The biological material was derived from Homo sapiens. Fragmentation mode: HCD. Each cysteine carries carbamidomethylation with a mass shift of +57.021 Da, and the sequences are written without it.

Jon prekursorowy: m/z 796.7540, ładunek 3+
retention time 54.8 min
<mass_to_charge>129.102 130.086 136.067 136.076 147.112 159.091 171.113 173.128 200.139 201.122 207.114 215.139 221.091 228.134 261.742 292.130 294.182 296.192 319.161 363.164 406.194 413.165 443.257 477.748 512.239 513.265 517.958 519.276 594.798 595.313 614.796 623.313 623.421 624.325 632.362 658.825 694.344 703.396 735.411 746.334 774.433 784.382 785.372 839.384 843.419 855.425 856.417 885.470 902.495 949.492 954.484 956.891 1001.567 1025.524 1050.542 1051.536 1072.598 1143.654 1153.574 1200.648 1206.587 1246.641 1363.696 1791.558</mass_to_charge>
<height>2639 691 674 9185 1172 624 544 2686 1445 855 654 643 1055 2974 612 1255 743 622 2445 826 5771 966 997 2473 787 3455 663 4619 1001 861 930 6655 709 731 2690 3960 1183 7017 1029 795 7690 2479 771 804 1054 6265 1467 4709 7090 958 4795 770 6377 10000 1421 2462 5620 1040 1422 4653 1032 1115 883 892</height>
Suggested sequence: KSINPDEAVAYGAAVQAAILSGDK (high, 99%)
Molecular formula: C104H170N28O36 | Calculated mass: 2387.2333 Da | Mass error: +2.9 ppm | Intensity explained: 84% | Bonds covered: 17 of 23 | Protein match: Heat shock cognate 71 kDa protein (HSPA8, P11142) | Residues: 361-384 | Taxon: Homo sapiens | Measured neutral mass: 2387.240 Da | Order not fixed by the main ion series: K1-N4, P5-E7, G22-D23
Marked peaks:
147.112 y_1
319.161 y_3
406.194 y_4
519.276 y_5
632.362 y_6
703.396 y_7
774.433 y_8
902.495 y_9
1001.567 y_10
1072.598 y_11
1200.648 y_13
443.257 b_4
784.382 b_7
855.425 b_8
954.484 b_9
477.748 b_9^2+
1025.524 b_10
513.265 b_10^2+
594.798 b_11^2+
623.313 b_12^2+
658.825 b_13^2+
694.344 b_14^2+
843.419 b_17^2+
129.102 y_1-H2O
130.086 y_1-NH3
885.470 y_9-NH3
614.796 b_12-NH3^2+
171.113 AV internal
173.128 SI-CO internal
200.139 IN-CO internal
201.122 SI internal
221.091 YG internal
228.134 IN internal
292.130 AYG internal
363.164 AYGA internal
413.165 PDEA internal
136.076 imm(Y)